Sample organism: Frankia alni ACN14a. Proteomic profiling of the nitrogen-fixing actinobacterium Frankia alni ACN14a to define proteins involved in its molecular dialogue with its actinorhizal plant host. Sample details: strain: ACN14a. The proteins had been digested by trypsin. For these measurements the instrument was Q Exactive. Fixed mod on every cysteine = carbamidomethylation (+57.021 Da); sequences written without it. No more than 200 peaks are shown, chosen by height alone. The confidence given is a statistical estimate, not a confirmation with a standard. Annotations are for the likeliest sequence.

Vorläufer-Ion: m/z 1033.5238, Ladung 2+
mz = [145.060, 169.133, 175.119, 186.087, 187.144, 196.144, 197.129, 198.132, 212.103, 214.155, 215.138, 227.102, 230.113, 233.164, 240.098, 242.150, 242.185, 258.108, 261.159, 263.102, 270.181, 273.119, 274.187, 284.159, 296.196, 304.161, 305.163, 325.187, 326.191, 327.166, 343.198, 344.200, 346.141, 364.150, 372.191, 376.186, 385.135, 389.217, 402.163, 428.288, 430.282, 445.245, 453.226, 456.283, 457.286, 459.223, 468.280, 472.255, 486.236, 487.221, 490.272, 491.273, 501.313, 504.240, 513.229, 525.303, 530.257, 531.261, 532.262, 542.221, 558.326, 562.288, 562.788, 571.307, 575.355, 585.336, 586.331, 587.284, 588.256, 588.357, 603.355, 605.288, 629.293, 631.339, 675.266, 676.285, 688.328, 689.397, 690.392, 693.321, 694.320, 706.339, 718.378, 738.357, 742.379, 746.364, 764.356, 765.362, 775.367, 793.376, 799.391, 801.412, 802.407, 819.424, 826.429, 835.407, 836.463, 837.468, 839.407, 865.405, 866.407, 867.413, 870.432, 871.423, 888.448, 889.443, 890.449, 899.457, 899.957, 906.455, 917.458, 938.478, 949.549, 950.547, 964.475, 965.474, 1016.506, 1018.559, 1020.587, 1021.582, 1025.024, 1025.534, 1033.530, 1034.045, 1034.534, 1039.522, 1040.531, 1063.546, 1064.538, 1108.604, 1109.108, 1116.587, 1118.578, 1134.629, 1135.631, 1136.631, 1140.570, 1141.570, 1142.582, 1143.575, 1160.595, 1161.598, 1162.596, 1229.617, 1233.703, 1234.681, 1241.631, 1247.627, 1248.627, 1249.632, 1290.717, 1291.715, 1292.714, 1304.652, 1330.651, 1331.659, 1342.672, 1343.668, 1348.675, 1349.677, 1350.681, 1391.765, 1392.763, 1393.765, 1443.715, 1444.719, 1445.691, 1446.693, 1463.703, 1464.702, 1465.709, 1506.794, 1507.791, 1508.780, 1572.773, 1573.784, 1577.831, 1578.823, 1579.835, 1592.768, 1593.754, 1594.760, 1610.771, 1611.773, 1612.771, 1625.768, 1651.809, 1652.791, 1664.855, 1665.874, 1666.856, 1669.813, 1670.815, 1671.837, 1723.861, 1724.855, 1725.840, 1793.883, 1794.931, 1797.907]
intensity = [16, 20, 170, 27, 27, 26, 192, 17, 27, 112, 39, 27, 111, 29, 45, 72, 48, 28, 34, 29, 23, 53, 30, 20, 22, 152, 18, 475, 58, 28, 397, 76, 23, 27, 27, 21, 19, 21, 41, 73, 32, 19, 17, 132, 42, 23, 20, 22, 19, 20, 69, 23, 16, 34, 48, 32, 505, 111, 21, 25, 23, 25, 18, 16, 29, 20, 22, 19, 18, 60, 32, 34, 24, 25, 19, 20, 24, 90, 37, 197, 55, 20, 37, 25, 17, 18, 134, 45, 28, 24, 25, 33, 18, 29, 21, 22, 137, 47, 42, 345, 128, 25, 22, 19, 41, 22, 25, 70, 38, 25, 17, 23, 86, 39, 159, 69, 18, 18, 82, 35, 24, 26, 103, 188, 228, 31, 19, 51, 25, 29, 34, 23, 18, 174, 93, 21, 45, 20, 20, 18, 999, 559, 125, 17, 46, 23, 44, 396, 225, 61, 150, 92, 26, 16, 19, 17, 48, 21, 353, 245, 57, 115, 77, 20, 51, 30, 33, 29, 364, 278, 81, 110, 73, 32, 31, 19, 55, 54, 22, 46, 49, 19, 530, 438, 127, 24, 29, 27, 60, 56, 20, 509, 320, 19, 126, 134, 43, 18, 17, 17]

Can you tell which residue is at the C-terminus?
It is arginine (R).

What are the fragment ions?
175.119 -> y(1), 187.144 -> a(2), 197.129 -> b(2)-H2O, 198.132 -> b(2)-H2O iso1, 212.103 -> internal TQ-H2O, 214.155 -> internal QI-CO, 215.138 -> b(2), 227.102 -> internal PE, 230.113 -> internal TQ, 233.164 -> internal IF-CO, 242.150 -> internal QI, 261.159 -> internal IF, 263.102 -> internal FD, 284.159 -> internal SPV, 296.196 -> internal PVV, 304.161 -> y(2), 305.163 -> y(2) iso1, 325.187 -> b(3)-H2O, 326.191 -> b(3)-H2O iso1, 343.198 -> b(3), 344.200 -> b(3) iso1, 346.141 -> internal FDT-H2O, 364.150 -> internal FDT, 376.186 -> internal IFD, 389.217 -> internal QIF, 428.288 -> a(4), 456.283 -> b(4), 457.286 -> b(4) iso1, 468.280 -> internal PVVTA, 513.229 -> y(4)-NH3, 530.257 -> y(4), 531.261 -> y(4) iso1, 532.262 -> y(4) iso2, 575.355 -> a(5), 585.336 -> b(5)-H2O, 603.355 -> b(5), 693.321 -> y(5), 694.320 -> y(5) iso1, 718.378 -> b(6), 764.356 -> y(6), 765.362 -> y(6) iso1, 801.412 -> b(7)-H2O, 819.424 -> b(7), 865.405 -> y(7), 866.407 -> y(7) iso1, 867.413 -> y(7) iso2, 888.448 -> b(8)-H2O, 889.443 -> b(8)-H2O iso1, 890.449 -> b(8)-H2O iso2, 906.455 -> b(8), 917.458 -> y(16)-H2O²⁺, 964.475 -> y(8), 965.474 -> y(8) iso1, 1033.530 -> p²⁺, 1063.546 -> y(9), 1142.582 -> y(10)-H2O, 1160.595 -> y(10), 1161.598 -> y(10) iso1, 1162.596 -> y(10) iso2, 1229.617 -> y(11)-H2O, 1247.627 -> y(11), 1248.627 -> y(11) iso1, 1249.632 -> y(11) iso2, 1348.675 -> y(12), 1349.677 -> y(12) iso1, 1350.681 -> y(12) iso2, 1445.691 -> y(13)-H2O, 1446.693 -> y(13)-H2O iso1, 1463.703 -> y(13), 1464.702 -> y(13) iso1, 1465.709 -> y(13) iso2, 1592.768 -> y(14)-H2O, 1593.754 -> y(14)-NH3, 1594.760 -> y(14)-NH3 iso1, 1610.771 -> y(14), 1611.773 -> y(14) iso1, 1612.771 -> y(14) iso2, 1723.861 -> y(15), 1724.855 -> y(15) iso1

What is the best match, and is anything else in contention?
LTQIFDTSPVVTAYPEER
Assignment confidence: near certain, 99%
Not ruled out: none

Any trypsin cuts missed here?
Zero.

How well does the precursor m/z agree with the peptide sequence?
The computed m/z is 1033.5257; the error is therefore -1.8 ppm.

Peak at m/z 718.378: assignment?
m/z: 718.378 | Ion: b(6) | Description: the first 6 residues (LTQIFD), charge 1+